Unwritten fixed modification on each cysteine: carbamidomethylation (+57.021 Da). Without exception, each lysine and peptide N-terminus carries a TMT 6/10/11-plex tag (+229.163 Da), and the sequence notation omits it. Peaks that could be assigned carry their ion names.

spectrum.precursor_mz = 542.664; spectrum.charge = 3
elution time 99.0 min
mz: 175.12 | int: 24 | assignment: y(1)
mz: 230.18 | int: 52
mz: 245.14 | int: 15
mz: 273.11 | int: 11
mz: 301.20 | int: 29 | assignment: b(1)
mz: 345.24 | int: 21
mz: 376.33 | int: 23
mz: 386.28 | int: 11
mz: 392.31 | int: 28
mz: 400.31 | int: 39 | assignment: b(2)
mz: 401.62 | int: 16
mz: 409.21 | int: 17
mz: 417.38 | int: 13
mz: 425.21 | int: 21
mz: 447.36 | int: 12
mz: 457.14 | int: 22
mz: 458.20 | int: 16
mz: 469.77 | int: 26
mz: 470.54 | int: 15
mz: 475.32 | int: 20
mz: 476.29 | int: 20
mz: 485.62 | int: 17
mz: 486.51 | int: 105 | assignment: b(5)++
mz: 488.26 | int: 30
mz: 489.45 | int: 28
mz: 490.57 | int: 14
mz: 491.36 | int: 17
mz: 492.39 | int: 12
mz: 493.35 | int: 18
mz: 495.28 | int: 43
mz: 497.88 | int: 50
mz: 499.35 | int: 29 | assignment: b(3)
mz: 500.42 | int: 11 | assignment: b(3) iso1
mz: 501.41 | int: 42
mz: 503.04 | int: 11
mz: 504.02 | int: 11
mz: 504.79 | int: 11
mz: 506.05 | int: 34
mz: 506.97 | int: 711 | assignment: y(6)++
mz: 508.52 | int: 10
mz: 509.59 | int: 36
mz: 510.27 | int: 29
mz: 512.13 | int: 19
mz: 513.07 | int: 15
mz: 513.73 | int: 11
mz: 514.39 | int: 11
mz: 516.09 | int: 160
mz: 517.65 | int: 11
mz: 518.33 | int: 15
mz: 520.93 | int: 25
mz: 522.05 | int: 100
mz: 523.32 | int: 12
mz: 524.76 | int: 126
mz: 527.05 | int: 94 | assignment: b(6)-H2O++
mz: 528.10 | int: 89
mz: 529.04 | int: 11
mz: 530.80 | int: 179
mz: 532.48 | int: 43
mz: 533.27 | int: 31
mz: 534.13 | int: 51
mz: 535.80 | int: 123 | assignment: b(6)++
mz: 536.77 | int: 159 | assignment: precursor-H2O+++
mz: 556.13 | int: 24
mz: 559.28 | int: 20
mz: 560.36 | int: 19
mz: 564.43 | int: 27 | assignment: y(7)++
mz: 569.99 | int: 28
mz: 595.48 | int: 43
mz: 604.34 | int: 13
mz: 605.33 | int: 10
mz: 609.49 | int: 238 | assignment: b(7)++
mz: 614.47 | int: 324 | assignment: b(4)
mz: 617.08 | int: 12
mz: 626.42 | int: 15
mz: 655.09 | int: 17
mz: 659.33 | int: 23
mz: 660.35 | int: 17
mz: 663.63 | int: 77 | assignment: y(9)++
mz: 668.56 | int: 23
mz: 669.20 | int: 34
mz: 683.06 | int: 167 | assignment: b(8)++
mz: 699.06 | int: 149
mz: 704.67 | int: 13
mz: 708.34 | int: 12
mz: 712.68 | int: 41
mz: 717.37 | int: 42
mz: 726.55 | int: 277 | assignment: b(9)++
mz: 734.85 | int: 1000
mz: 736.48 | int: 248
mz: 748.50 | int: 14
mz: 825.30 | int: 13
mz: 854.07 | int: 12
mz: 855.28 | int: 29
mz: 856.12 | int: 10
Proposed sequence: AVVDKVFFSR, 99%
PTMs: only the fixed ones | Elemental formula: C71[13C]8H126N16[15N]2O18 | Calculated monoisotopic mass: 1624.9707 Da | Share of listed intensity explained: 41% | Source protein: ATP-binding cassette sub-family D member 3 (ABCD3, P28288) | Residues: 57-66 | Species: Homo sapiens | Observed mass: 1624.970 Da | Residues whose order the peaks leave open: none

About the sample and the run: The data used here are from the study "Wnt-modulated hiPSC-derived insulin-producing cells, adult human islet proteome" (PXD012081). Organism(s): Homo sapiens. Proteins were subjected to digestion with trypsin. Spectra were acquired by CID fragmentation; the instrument was Orbitrap Fusion. Low-resolution MS/MS; allow 0.5 m/z on fragment masses.